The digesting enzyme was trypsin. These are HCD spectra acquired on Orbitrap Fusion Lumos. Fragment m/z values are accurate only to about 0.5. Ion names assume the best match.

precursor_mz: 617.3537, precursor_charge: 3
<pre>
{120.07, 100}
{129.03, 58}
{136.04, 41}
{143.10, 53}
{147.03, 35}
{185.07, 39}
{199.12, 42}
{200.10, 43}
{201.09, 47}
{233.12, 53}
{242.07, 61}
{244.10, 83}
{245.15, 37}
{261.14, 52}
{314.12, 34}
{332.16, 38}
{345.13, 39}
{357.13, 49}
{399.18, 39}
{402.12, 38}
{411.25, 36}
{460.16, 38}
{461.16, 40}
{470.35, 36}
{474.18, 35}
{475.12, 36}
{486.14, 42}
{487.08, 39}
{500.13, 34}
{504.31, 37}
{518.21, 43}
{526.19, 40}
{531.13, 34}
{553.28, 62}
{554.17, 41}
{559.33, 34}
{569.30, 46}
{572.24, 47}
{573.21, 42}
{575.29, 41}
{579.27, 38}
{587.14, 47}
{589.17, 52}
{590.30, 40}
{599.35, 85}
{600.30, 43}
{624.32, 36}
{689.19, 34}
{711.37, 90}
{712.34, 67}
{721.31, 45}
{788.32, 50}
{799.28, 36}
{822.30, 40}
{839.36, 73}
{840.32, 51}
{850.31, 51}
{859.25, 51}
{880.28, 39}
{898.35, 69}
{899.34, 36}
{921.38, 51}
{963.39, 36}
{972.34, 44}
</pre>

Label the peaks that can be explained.
120.07: immonium F; 711.37: y7; 244.10: y2; 839.36: y8; 898.35: b9; 553.28: y5; 129.03: y1-H2O; 143.10: a2; 357.13: y3; 587.14: b6; 486.14: b5; 526.19: y10++; 799.28: b8; 624.32: y6; 899.34: b9 isotope; 147.03: y1

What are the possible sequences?
IGPFATPDVIQSAPVLPK (prob. 0.99)

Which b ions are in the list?
b5, b6, b8 and b9.

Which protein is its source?
Acetyl-coenzyme A synthetase (A0A913X219), residues 605 to 622.

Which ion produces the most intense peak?
That's immonium F at m/z 120.07, in other words the immonium ion of phenylalanine.